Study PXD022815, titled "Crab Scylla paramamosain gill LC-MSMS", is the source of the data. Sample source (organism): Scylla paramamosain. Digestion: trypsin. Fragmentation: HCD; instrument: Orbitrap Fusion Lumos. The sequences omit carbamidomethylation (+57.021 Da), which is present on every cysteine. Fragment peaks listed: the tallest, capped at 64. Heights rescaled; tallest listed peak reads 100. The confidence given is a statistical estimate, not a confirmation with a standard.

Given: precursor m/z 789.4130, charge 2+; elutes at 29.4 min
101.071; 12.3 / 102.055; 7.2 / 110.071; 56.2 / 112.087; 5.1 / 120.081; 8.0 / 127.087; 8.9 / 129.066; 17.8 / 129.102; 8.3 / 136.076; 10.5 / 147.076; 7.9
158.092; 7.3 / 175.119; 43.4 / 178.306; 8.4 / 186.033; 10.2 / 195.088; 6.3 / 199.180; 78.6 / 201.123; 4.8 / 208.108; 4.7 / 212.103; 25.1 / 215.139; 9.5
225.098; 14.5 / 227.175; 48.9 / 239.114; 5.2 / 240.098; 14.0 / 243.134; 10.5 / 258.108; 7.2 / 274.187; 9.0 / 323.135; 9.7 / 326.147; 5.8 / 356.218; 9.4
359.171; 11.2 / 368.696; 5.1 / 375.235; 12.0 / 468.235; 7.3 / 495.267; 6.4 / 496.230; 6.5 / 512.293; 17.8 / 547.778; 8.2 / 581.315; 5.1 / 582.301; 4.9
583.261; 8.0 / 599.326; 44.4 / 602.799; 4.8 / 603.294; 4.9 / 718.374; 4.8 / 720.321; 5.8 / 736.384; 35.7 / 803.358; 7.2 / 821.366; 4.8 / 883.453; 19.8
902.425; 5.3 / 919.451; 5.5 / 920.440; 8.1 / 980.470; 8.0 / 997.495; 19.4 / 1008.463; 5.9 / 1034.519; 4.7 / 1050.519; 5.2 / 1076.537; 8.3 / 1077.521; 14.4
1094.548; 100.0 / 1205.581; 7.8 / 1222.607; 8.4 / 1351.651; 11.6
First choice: LLEQPNFHSHTVR
How sure: secure, 99%
Calculated mass: 1576.8110 Da; Precursor error: +0.3 ppm; Intensity explained: 84%; Backbone bonds with an ion: 11 of 12; Neutral mass: 1576.811 Da; Peptide ends: one end was not made by the enzyme
Fragment matches: 175.119 = y1; 274.187 = y2; 375.235 = y3; 512.293 = y4; 599.326 = y5; 736.384 = y6; 368.696 = y6^2; 883.453 = y7; 997.495 = y8; 1094.548 = y9; 547.778 = y9^2; 1222.607 = y10; 1351.651 = y11; 227.175 = b2; 356.218 = b3; 158.092 = y1-NH3; 495.267 = y4-NH3; 581.315 = y5-H2O; 582.301 = y5-NH3; 718.374 = y6-H2O; 980.470 = y8-NH3; 1076.537 = y9-H2O; 1077.521 = y9-NH3; 1205.581 = y10-NH3; 602.799 = y10-H2O^2; 603.294 = y10-NH3^2; 199.180 = a2; 201.123 = int. TV; 212.103 = int. PN; 215.139 = int. LE-CO; 225.098 = int. HS; 239.114 = int. HT; 240.098 = int. EQ-H2O; 243.134 = int. LE; 258.108 = int. EQ; 326.147 = int. SHT; 359.171 = int. PNF; 496.230 = int. PNFH; 583.261 = int. PNFHS; 720.321 = int. PNFHSH; 101.071 = Q immonium; 102.055 = E immonium; 110.071 = H immonium; 112.087 = R-NH3 immonium; 120.081 = F immonium